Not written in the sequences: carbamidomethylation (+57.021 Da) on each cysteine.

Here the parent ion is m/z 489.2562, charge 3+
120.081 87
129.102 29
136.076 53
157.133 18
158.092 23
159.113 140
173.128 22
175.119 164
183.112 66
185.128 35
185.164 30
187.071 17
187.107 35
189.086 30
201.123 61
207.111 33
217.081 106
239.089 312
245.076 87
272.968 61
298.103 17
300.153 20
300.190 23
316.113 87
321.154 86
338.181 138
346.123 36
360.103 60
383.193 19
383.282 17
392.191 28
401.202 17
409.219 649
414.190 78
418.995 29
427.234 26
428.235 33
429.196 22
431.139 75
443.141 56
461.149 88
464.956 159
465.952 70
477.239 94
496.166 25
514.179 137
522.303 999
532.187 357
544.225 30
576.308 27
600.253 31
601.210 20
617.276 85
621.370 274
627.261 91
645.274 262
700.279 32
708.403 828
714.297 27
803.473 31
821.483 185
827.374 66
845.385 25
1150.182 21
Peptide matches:
* TDEDAIISVLAYR (0.99)
Theoretical neutral mass: 1464.7460 Da | Cleavages seen: 11 of 12 | From protein: Annexin A4 (ANXA4, P09525) | Position in protein: 32-44 | Organism: Homo sapiens | Observed mass: 1464.747 Da | Residues whose order the peaks leave open: T1-D2
Labelled peaks: Imm-Y at 136.076, internal AI-CO at 157.133, y1-NH3 at 158.092, internal SV-CO at 159.113, internal IS-CO at 173.128, y1 at 175.119, internal IS-H2O at 183.112, internal AI at 185.128, internal DA at 187.071, internal SV at 187.107, a2 at 189.086, internal IS at 201.123, b2 at 217.081, internal DE at 245.076, internal EDA-H2O at 298.103, internal DAI at 300.153, internal ISV at 300.190, internal EDA at 316.113, y2-NH3 at 321.154, y2 at 338.181, b3 at 346.123, internal DED at 360.103, y3-NH3 at 392.191, y3 at 409.219, internal EDAI at 429.196, internal DEDA at 431.139, b4-H2O at 443.141, b4 at 461.149, b5-H2O at 514.179, y4 at 522.303, b5 at 532.187, a6 at 617.276, y5 at 621.370, b6-H2O at 627.261, b6 at 645.274, y6 at 708.403, y7-H2O at 803.473, y7 at 821.483, b8-H2O at 827.374, b8 at 845.385

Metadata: Organism of origin: Homo sapiens. Fragmentation by HCD.